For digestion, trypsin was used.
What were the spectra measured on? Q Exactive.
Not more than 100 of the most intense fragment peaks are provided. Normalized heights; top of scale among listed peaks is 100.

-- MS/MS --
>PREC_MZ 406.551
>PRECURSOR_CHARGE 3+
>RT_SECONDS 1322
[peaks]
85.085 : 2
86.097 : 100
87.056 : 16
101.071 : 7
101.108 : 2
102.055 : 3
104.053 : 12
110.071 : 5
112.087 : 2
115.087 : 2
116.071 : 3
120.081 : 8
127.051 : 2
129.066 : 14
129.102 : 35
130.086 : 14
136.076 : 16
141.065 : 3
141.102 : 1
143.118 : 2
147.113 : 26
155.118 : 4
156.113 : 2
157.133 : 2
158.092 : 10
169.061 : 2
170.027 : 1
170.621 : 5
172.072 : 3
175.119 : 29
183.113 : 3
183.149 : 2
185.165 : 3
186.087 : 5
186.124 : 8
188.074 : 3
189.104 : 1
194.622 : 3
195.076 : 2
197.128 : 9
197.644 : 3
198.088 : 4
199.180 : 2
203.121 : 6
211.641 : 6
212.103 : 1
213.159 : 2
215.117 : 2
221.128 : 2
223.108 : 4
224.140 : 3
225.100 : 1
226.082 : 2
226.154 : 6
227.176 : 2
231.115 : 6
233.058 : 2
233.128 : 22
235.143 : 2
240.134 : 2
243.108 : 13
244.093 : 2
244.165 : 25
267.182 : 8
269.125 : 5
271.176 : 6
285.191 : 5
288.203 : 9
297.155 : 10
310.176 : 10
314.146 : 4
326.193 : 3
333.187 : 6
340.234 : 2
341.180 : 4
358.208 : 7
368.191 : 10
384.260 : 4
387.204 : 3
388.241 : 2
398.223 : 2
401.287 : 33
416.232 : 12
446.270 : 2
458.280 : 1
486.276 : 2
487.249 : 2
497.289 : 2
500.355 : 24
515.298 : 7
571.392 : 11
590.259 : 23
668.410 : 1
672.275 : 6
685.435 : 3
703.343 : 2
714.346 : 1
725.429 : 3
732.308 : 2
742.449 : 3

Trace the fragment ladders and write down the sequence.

Taking the precursor at m/z 406.551 with its charge of 3+, we get a neutral mass of 1216.631 Da.

y ladder (C-terminus first), start = water + proton (19.018):
y1 147.113: +128.095 = K
y2 244.165: +97.052 = P
y3 358.208: +114.043 = N
y4 487.249: +129.041 = E
y5 590.259: +103.010 = C
y6 703.343: +113.084 = L/I
From the last y ion up to MH+: 514.30 = unidentified residues

b series from the N-terminal end, starting value H+ (1.007):
b2 186.124: +185.117 = tentatively G + K, order unknown
b3 285.191: +99.067 = V
b4 416.232: +131.041 = M
b5 515.298: +99.066 = V

Sequence with mass gaps: <gap 185.117>VMVLCENPK. Each L may be isoleucine.

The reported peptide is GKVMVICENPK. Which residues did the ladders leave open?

185.117 = GK (calculated 185.116)
Whole peptide: calculated 1216.631 Da, measured 1216.631.

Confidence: very high, 99%
Interpreted peaks: 147.11 [y1], 244.17 [y2], 358.21 [y3], 487.25 [y4], 590.26 [y5], 703.34 [y6], 186.12 [b2], 285.19 [b3], 416.23 [b4], 515.30 [b5], 129.10 [y1-H2O], 130.09 [y1-NH3], 226.15 [y2-H2O], 341.18 [y3-NH3], 267.18 [b3-H2O], 398.22 [b4-H2O], 497.29 [b5-H2O], 458.28 [int. KVMV], 86.10 [imm. L/I], 87.06 [imm. N], 101.11 [imm. K], 102.06 [imm. E], 104.05 [imm. M]
Likely also present: AGNAVILR/2 at m/z 407.25, with 129.07 [b2], 175.12 [y1], 243.11 [b3], 288.20 [y2], 314.15 [b4], 401.29 [y3], 500.36 [y4], 571.39 [y5], 685.44 [y6]